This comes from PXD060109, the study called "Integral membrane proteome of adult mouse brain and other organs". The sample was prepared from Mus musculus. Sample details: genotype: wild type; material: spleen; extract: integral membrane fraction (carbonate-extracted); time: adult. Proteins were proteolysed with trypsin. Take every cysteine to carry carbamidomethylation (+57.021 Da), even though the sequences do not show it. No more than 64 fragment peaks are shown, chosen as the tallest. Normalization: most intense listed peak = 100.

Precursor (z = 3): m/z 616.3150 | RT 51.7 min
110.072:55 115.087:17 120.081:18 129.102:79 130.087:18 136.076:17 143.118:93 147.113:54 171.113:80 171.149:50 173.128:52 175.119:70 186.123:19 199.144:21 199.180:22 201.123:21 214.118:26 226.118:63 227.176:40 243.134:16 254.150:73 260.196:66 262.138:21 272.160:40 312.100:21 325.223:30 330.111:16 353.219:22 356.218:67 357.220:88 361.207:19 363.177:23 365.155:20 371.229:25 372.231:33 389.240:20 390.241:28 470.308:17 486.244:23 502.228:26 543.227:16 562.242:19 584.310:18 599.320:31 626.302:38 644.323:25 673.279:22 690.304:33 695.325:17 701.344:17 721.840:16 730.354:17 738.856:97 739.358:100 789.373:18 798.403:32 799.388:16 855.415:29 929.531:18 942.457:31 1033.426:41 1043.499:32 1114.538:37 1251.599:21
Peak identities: 147.11 (y1) | 262.14 (y2) | 361.21 (y3) | 644.32 (y6) | 701.34 (y7) | 798.40 (y8) | 855.42 (y9) | 942.46 (y10) | 1043.50 (y11) | 1114.54 (y12) | 1251.60 (y13) | 626.30 (y13 2+) | 738.86 (y15 2+) | 171.11 (b2) | 272.16 (b3) | 371.23 (b4) | 129.10 (y1-H2O) | 130.09 (y1-NH3) | 254.15 (b3-H2O) | 353.22 (b4-H2O) | 143.12 (a2) | 226.12 (internal-GPA) | 363.18 (internal-PQH) | 110.07 (imm H) | 739.36 (y15 2+ isotope)
Peptide: VATVPQHATSGPGPADVS[+27.9949]K
Estimated confidence: 90%
Modifications: formylation on S18
Explained intensity: 50%
Order not fixed by the main ion series: V1-A2, P5-Q6, P14-D16